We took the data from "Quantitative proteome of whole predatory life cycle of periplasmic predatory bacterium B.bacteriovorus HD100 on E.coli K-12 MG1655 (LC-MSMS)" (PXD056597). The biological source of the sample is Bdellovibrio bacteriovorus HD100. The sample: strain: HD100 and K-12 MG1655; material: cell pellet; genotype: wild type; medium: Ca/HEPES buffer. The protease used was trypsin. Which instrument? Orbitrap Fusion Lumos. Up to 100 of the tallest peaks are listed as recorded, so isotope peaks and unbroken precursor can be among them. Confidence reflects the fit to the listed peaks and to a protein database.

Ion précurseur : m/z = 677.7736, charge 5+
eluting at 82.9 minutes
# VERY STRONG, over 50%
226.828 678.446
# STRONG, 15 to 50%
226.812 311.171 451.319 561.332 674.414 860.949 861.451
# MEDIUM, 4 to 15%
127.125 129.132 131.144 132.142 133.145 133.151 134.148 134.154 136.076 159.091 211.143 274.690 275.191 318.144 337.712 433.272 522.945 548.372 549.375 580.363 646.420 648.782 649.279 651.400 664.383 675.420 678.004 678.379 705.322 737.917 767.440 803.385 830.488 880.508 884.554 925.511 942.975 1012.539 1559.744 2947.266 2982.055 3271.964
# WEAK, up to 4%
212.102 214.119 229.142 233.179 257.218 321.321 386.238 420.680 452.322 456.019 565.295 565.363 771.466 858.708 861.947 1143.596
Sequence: [+304.2071]-QAGLPLVPGYQGENQDVAHLITQAEK[+304.2071] 90%
Modifications: a TMTpro tag on the N-terminus and a TMTpro tag on K26 | Precursor error: -0.5 ppm | Protein match: Pyruvate carboxylase (Bd3578, Q6MHG7) | Species: Bdellovibrio bacteriovorus | Measured neutral mass: 3383.832 Da | Residues whose order the peaks leave open: A2-G3, V7-I21, T22-Q23
Ions assigned: 451.319 y1, 580.363 y2, 651.400 y3, 880.508 y5, 433.272 b1, 561.332 b3, 674.414 b4, 771.466 b5, 884.554 b6, 646.420 a4, 318.144 internal PGY, 136.076 immonium Y, 127.125 reporter, 129.132 reporter, 131.144 reporter, 132.142 reporter, 133.145 reporter, 133.151 reporter, 134.148 reporter, 134.154 reporter, 452.322 y1+i, 675.420 b4+i